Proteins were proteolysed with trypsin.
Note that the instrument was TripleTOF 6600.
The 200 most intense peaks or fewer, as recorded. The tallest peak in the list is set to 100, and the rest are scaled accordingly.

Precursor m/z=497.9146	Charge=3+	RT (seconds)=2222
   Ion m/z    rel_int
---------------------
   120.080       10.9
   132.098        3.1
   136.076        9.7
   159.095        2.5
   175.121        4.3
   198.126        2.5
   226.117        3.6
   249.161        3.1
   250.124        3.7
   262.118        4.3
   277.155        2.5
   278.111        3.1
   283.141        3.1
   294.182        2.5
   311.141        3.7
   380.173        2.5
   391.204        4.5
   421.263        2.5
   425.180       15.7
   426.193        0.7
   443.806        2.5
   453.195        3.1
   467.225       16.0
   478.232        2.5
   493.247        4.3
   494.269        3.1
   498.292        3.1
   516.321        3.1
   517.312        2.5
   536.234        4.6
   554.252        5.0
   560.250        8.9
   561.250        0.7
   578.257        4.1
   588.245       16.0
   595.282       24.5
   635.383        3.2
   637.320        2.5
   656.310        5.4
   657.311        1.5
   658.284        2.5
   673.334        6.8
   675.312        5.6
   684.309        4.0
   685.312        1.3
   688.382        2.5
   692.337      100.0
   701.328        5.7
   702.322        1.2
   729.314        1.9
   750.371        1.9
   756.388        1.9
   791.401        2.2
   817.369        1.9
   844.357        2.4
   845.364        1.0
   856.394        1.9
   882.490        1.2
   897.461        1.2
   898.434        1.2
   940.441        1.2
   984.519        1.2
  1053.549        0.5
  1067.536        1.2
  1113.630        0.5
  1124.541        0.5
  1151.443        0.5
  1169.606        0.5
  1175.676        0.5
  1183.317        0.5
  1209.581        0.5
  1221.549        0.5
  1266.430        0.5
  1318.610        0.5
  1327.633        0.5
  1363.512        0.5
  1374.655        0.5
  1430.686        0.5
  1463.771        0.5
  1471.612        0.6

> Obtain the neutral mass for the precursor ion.
The expression (m/z − 1.00728) × 3 evaluates to 1490.722 Da.

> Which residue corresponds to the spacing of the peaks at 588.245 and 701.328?
The residue matching the gap of 113.083 is leucine or isoleucine (L/I), residue mass 113.084.

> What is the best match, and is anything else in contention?
YFNYLVPQYER (99%)

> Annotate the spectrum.
175.121  y1
467.225  y3
595.282  y4
692.337  y5
791.401  y6
1067.536  y8
311.141  b2
425.180  b3
588.245  b4
701.328  b5
897.461  b7
578.257  y4-NH3
675.312  y5-NH3
656.310  y10-NH3++
684.309  b5-NH3
283.141  a2
560.250  a4
673.334  a5
226.117  int. PQ
249.161  int. YL-CO
262.118  int. FN
277.155  int. YL
278.111  int. NY
120.080  F immonium
136.076  Y immonium
561.250  a4 iso1
685.312  b5-NH3 iso1

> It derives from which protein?
Vitellogenin-1 (A0A1Z5LIL2), residues 72 to 82.